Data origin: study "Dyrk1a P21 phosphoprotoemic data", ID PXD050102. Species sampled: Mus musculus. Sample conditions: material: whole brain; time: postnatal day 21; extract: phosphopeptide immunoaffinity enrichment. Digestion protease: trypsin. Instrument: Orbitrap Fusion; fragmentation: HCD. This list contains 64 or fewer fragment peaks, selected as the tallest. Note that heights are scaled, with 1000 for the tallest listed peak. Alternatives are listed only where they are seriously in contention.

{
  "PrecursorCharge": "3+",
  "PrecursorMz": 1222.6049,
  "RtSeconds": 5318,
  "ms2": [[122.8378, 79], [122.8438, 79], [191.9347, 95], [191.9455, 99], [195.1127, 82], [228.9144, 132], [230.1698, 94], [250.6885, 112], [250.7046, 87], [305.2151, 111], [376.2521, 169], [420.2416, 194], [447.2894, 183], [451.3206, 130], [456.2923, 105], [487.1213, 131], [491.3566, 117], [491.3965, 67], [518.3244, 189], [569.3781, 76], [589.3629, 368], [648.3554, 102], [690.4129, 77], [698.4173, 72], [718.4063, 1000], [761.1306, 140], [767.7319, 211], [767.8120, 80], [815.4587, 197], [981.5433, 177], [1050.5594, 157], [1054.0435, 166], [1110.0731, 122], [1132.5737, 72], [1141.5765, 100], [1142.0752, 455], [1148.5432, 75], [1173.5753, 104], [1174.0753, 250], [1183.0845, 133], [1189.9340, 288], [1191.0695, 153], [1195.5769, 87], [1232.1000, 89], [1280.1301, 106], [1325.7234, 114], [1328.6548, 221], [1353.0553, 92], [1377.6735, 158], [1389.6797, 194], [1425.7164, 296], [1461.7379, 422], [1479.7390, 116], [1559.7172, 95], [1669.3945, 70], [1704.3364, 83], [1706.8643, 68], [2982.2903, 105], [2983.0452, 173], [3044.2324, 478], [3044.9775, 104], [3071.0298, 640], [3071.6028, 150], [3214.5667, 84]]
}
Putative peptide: (tmtpro)-AAAAEPPPPPPPPPREDDPAQDS(ph)GPEELPLAR
Match confidence: 90%
Mods: a TMTpro tag on the N-terminus and phosphorylation on S23
Molecular formula: C152[13C]7H247N40[15N]2O55P
Calculated mass: 3664.7735 Da
Error: +5.3 ppm
From protein: Retinoblastoma-associated protein (Rb1, P13405)
What each peak is: {"PP internal": 195.1127, "whole tag": 305.2151, "b1": 376.2521, "b2": 447.2894, "y4": 456.2923, "b3": 518.3244, "y5": 569.3781, "b4": 589.3629, "a5": 690.4129, "y6": 698.4173, "b5": 718.4063, "b6": 815.4587, "y9": 981.5433, "y10-H3PO4": 1050.5594, "b18^2+": 1054.0435, "y10": 1148.5432, "y22-H3PO4^2+": 1183.0845, "precursor-H3PO4^3+": 1189.9340, "y24-H3PO4^2+": 1280.1301, "y25-H3PO4^2+": 1328.6548, "y27-H3PO4^2+": 1425.7164, "y14-H3PO4": 1461.7379, "y14": 1559.7172}